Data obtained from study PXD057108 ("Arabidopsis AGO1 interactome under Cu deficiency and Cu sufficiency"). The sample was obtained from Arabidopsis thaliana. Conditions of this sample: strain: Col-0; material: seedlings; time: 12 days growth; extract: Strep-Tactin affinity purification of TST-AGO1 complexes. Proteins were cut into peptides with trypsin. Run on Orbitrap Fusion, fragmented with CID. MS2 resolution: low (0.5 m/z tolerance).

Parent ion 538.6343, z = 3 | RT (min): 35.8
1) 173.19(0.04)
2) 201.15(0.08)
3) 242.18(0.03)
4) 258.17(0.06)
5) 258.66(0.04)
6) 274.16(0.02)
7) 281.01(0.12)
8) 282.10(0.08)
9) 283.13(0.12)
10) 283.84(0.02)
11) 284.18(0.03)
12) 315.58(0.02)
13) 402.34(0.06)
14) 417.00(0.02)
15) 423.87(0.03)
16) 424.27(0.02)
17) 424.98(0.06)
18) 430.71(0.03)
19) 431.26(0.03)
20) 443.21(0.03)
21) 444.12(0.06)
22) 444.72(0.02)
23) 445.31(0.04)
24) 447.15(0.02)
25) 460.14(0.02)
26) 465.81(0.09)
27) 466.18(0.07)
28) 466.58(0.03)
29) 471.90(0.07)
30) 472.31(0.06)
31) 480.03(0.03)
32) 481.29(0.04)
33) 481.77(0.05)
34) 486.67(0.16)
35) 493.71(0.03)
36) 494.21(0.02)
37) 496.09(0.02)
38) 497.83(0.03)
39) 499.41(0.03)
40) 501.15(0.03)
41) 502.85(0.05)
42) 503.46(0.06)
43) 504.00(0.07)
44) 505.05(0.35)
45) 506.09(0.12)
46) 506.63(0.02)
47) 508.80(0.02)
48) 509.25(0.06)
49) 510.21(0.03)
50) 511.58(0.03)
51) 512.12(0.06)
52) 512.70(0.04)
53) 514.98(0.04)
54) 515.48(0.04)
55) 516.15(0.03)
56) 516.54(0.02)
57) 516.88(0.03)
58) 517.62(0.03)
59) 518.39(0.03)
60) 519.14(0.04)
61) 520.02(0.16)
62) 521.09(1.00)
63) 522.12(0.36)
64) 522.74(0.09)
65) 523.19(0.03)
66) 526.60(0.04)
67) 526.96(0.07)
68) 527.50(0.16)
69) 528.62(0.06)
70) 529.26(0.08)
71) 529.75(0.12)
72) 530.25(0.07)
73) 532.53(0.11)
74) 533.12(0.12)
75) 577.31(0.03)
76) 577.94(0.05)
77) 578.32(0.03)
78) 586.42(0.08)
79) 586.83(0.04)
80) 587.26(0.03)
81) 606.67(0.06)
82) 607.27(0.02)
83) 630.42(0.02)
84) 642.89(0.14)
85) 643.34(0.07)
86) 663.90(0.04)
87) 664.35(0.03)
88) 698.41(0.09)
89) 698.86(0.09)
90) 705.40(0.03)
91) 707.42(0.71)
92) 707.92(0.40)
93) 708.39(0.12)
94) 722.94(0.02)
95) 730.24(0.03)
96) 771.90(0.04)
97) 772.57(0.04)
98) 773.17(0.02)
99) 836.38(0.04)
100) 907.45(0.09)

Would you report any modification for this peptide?
Modifications to report: none.

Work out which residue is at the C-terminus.
R, that is, arginine.

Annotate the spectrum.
{"y(2) +VR": 274.16, "y(3) +K": 402.34, "y(5) +DL": 630.42, "y(9)(2+)": 522.74, "y(10)(2+) +Q": 586.42, "y(11)(2+) +L": 642.89, "y(12)(2+) +E": 707.42, "b(2) +AE": 201.15, "b(4) +EL": 443.21, "y(12)-H2O(2+)": 698.41}

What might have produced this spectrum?
AEELQGVKEDLKVR (0.99)